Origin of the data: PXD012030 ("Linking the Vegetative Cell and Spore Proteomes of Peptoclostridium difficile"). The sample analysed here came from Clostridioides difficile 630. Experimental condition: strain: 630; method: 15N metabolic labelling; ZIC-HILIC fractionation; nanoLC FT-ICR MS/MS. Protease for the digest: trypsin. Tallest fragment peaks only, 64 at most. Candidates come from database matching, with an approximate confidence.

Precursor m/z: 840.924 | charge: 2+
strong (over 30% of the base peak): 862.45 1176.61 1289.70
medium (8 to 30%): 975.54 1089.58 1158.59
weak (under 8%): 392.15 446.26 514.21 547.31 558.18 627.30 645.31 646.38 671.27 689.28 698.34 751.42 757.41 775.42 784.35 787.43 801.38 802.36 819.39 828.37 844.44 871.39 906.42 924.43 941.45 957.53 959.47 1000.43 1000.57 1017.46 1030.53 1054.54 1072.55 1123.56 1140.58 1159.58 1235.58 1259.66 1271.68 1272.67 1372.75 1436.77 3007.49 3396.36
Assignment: DEFLSNLSEVTDIAK (prob. 0.99)
Modifications: none | Theoretical neutral mass: 1679.8254 Da | Protein: Anaerobic nitric oxide reductase flavorubredoxin (FlRd) (FlavoRb) (norV, Q18B19) | Protein's organism: Clostridioides difficile | Observed mass: 1679.833 Da
Assignments: 392.15 b3; 446.26 y4; 547.31 y5; 646.38 y6; 689.28 b6-NH3; 757.41 y7-H2O; 775.42 y7; 801.38 b7-H2O; 802.36 b7-NH3; 819.39 b7; 844.44 y8-H2O; 862.45 y8; 906.42 b8; 957.53 y9-H2O; 975.54 y9; 1017.46 b9-H2O; 1072.55 y10-NH3; 1089.58 y10; 1158.59 y11-H2O; 1159.58 y11-NH3; 1176.61 y11; 1235.58 b11; 1271.68 y12-H2O; 1272.67 y12-NH3; 1289.70 y12; 1436.77 y13